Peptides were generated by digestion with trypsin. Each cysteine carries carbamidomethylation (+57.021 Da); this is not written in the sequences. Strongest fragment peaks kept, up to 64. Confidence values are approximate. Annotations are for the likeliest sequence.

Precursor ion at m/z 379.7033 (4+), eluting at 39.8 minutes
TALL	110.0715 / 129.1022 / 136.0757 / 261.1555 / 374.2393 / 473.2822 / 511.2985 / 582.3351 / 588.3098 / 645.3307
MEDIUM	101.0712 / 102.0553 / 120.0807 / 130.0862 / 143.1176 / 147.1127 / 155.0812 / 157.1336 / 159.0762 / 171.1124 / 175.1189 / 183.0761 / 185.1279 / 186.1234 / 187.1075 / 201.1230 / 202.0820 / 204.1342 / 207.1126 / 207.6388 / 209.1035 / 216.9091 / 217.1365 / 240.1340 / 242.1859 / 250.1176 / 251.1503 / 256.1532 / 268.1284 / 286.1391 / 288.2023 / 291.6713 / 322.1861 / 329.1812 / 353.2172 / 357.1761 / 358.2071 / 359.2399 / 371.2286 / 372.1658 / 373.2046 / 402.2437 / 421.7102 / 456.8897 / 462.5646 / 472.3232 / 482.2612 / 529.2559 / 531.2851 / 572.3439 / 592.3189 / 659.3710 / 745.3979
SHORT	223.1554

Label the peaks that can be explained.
{"147.11": "y1 +K", "204.13": "y2 +G", "261.16": "y3 +G", "374.24": "y4 +L", "511.30": "y5 +H", "256.15": "y5^2", "582.34": "y6 +A", "291.67": "y6^2", "745.40": "y7 +Y", "373.20": "y7^2", "242.19": "b2 +LK", "371.23": "b3 +E", "329.18": "b6^2 +AQS", "129.10": "y1-H2O", "130.09": "y1-NH3", "186.12": "y2-H2O", "187.11": "y2-NH3", "421.71": "y8-NH3^2", "529.26": "y10-NH3^2", "353.22": "b3-H2O", "322.19": "AHL internal", "372.17": "YAH internal", "101.07": "imm(Q)", "102.06": "imm(E)", "110.07": "imm(H)", "136.08": "imm(Y)"}

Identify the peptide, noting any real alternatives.
1. LKEAQSNYAHLGGK, 0.99

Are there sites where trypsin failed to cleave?
1 skipped, after K2.